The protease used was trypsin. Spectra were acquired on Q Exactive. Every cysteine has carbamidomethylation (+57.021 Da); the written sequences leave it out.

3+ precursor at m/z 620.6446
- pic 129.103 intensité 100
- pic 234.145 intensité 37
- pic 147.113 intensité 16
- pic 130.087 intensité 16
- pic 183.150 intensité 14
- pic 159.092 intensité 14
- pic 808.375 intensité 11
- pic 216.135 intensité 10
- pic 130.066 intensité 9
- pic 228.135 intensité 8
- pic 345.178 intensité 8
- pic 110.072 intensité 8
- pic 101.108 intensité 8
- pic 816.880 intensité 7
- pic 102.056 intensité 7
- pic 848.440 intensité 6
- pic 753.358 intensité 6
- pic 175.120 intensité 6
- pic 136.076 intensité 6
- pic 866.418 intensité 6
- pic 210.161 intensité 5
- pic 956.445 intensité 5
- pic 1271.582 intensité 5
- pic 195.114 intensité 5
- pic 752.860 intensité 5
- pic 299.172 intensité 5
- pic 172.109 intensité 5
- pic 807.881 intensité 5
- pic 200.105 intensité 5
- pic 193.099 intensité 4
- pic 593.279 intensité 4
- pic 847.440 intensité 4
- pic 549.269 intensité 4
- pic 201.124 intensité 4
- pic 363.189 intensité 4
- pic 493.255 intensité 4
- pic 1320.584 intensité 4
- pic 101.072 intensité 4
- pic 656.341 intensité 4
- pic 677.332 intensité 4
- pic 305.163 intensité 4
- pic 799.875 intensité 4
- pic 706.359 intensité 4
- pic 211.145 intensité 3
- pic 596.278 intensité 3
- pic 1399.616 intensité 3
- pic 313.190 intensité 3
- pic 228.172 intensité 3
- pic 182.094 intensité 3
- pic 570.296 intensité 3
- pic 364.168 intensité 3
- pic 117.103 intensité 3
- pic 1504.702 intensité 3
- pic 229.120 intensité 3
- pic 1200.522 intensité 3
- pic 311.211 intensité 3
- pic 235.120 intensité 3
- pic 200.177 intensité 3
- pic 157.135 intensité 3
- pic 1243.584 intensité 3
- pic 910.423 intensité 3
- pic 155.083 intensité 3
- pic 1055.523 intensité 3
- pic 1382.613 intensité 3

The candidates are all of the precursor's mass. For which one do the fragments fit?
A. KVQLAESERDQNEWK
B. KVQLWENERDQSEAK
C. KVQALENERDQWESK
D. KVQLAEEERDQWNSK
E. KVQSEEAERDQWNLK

Option C, KVQALENERDQWESK. In terms of matched b and y ions, the counts are 8 for A, 6 for B, 14 for C, 9 for D and 6 for E.

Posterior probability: 0.99
Peak annotations:
m/z 101.07: immonium Q
m/z 101.11: a1
m/z 102.06: immonium E
m/z 129.10: y1-H2O
m/z 130.09: y1-NH3
m/z 147.11: y1
m/z 159.09: immonium W
m/z 172.11: internal-QA-CO
m/z 182.09: y3(2+)
m/z 200.11: internal-QA
m/z 200.18: a2
m/z 210.16: b2-H2O
m/z 211.15: b2-NH3
m/z 216.14: y2-H2O
m/z 228.14: internal-VQ
m/z 228.17: b2
m/z 234.15: y2
m/z 299.17: internal-VQA
m/z 313.19: internal-QAL
m/z 345.18: y3-H2O
m/z 363.19: y3
m/z 549.27: y4
m/z 596.28: y9(2+)
m/z 656.34: b11(2+)
m/z 677.33: y5
m/z 752.86: y12(2+)
m/z 753.36: y12(2+) isotope
m/z 807.88: y13-H2O(2+)
m/z 808.38: y13-NH3(2+)
m/z 816.88: y13(2+)
m/z 866.42: y14(2+)
m/z 1320.58: y10
m/z 1504.70: y12